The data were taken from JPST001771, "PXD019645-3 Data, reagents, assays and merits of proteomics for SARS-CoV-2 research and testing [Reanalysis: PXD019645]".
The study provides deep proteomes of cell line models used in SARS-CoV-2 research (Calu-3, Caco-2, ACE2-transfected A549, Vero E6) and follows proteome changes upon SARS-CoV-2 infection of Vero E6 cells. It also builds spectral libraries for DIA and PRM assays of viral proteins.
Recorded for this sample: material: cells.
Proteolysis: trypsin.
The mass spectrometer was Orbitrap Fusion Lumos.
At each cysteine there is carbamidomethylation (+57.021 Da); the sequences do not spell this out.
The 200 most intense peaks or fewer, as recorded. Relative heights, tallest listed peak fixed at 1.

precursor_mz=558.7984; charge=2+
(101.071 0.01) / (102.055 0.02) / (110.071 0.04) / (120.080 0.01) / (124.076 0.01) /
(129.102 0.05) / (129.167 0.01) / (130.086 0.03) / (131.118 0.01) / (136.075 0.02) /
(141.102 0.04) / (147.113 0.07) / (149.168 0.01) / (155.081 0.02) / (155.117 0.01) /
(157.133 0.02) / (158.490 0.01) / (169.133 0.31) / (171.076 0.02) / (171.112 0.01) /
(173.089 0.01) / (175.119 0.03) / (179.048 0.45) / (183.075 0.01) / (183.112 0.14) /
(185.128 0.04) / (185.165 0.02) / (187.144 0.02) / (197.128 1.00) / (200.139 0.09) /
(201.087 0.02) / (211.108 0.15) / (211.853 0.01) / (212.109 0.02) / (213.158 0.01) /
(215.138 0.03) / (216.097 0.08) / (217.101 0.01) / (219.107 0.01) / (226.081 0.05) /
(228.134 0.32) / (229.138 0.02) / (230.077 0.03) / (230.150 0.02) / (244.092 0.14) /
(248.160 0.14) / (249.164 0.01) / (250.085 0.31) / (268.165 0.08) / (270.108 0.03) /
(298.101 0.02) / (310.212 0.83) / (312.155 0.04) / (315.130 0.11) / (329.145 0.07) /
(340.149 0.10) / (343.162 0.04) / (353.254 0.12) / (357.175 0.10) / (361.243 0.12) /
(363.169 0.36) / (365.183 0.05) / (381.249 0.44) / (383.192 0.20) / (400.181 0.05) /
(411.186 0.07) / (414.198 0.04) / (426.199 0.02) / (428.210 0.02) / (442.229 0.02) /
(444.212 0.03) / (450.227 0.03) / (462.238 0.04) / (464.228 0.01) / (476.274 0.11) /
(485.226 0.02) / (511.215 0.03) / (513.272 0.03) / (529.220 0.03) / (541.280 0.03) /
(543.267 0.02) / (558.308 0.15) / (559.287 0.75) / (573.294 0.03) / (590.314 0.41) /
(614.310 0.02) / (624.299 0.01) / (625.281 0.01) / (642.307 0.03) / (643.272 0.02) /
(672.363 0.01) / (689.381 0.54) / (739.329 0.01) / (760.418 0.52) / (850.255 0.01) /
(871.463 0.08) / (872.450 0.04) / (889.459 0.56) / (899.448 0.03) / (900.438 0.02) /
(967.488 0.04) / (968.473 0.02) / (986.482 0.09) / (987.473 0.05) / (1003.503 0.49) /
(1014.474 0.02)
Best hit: INEAVNDLTK (99%)
Mods: none; Elemental formula: C47H81N13O18; Cleavages seen: 9 of 9; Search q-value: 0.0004; Residues whose order the peaks leave open: none
Peak annotations:
102.055 imm(E)
129.102 y1-H2O
130.086 y1-NH3
147.113 y1
171.112 AV internal
183.075 EA-H2O internal
187.144 LT-CO internal
197.128 LT-H2O internal
200.139 a2
201.087 EA internal
211.108 b2-NH3
212.109 b2-NH3 M+1
215.138 LT internal
216.097 NE-CO internal
217.101 NE-CO internal M+1
226.081 NE-H2O internal
228.134 b2
229.138 b2 M+1
230.077 ND internal
230.150 y2-H2O
244.092 NE internal
248.160 y2
249.164 y2 M+1
315.130 NEA internal
329.145 VND internal
340.149 b3-NH3
343.162 NDL internal
357.175 b3
361.243 y3
400.181 AVND internal
411.186 b4-NH3
414.198 NEAV internal
428.210 b4
442.229 VNDL internal
476.274 y4
590.314 y5
624.299 b6-NH3
689.381 y6
739.329 b7-NH3
760.418 y7
889.459 y8
986.482 y9-NH3
1003.503 y9